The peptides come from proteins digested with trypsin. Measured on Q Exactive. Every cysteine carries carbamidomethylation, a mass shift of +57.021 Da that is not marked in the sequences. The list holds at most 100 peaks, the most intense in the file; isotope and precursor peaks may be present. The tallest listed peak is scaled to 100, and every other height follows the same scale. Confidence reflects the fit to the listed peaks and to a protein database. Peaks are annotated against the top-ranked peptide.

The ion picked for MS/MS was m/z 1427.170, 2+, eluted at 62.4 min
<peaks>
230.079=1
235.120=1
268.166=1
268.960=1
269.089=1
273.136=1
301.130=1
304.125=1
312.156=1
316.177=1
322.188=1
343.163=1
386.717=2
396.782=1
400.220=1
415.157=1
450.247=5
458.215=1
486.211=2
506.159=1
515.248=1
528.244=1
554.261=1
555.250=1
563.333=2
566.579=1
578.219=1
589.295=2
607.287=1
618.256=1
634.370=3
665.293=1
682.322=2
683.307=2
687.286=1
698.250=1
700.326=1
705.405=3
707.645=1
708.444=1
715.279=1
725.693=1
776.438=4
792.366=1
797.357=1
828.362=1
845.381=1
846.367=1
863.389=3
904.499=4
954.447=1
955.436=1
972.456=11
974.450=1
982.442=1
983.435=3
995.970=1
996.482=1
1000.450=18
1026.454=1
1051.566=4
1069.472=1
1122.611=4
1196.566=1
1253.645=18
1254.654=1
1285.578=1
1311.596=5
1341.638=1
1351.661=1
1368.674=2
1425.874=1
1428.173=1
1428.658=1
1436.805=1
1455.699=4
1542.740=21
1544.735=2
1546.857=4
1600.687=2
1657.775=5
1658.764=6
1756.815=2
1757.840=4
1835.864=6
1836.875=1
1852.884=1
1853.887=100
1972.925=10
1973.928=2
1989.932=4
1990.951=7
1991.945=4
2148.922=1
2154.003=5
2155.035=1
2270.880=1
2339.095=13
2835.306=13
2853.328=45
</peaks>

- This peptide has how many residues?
  Number of residues: 27.

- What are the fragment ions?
  322.188 is y2; 450.247 is y4; 563.333 is y5; 634.370 is y6; 705.405 is y7; 776.438 is y8; 904.499 is y9; 1051.566 is y10; 1122.611 is y11; 1253.645 is y12; 1368.674 is y13; 1455.699 is y14; 1542.740 is y15; 1657.775 is y16; 1756.815 is y17; 1853.887 is y18; 1990.951 is y19; 995.970 is y19^2+; 2154.003 is y20; 2339.095 is y22; 400.220 is b4; 515.248 is b5; 700.326 is b7; 863.389 is b8; 1000.450 is b9; 1196.566 is b11; 1311.596 is b12; 1600.687 is b15; 2148.922 is b20; 1351.661 is y13-17; 1835.864 is y18-18; 1972.925 is y19-18; 268.166 is b3-18; 554.261 is b6-18; 555.250 is b6-17; 682.322 is b7-18; 683.307 is b7-17; 845.381 is b8-18; 846.367 is b8-17; 982.442 is b9-18; 983.435 is b9-17; 972.456 is a9; 2853.328 is parent; 230.079 is ND internal; 235.120 is HP internal; 273.136 is YH-28 internal; 301.130 is YH internal; 312.156 is PVD internal; 343.163 is IND internal; 415.157 is NDGQ internal; 486.211 is GQYH internal; 1254.654 is y12 isotope; 1658.764 is y16 isotope; 1836.875 is y18-18 isotope; 1973.928 is y19-18 isotope; 1991.945 is y19 isotope

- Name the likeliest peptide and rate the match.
  - ATINDGQYHPVDSSDMAFQAAAIGAFR [high, 99%]

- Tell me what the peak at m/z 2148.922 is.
  Peak at m/z 2148.922, assigned b20: the first 20 residues (ATINDGQYHPVDSSDMAFQA), charge 1+.

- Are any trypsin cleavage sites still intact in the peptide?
  No, none.

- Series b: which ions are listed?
  b4, b5, b7, b8, b9, b11, b12, b15 and b20.